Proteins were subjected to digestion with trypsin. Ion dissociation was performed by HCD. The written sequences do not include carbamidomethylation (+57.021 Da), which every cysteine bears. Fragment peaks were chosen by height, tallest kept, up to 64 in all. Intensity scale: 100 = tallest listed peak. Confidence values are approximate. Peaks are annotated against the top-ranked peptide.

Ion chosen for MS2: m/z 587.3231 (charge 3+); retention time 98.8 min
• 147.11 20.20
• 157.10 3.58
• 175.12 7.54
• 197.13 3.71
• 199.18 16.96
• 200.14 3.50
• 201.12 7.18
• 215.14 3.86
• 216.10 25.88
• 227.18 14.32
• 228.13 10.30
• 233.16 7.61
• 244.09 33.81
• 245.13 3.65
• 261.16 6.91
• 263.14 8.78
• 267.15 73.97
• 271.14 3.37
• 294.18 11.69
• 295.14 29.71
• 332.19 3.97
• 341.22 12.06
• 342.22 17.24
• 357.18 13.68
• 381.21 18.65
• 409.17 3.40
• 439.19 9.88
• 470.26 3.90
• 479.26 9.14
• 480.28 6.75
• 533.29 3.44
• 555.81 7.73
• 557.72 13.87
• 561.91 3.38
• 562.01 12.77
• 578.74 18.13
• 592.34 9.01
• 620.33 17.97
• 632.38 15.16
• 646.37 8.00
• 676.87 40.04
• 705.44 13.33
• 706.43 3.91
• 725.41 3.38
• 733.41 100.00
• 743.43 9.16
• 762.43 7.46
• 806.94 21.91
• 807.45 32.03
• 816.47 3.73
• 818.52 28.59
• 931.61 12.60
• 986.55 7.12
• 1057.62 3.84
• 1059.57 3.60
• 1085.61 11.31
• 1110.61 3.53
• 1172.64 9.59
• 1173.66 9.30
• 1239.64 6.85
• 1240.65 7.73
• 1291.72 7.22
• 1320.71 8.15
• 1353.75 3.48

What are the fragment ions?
{"147.11": "y1", "199.18": "int. LL-CO", "216.10": "int. EN-CO", "227.18": "int. LL", "233.16": "int. FL-CO", "244.09": "int. EN", "261.16": "int. FL", "267.15": "a2", "294.18": "y2", "295.14": "b2", "357.18": "int. LEN", "381.21": "y3", "480.28": "y4", "555.81": "y9^2+", "620.33": "y10^2+", "676.87": "y11^2+", "733.41": "y12^2+", "806.94": "y13^2+", "807.45": "y13^2+ isotope", "1110.61": "y9", "1239.64": "y10", "1240.65": "y10 isotope"}

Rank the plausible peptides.
FFLLENVRNFVSFK, 99%

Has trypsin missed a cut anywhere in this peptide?
1 (after R8).

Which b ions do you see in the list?
b2.

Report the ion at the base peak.
The peak at m/z 733.41 belongs to y12^2+, i.e. the last 12 residues (LLENVRNFVSFK), charge 2+.

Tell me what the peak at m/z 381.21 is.
You are looking at y3 at m/z 381.21, which corresponds to the last 3 residues (SFK), charge 1+.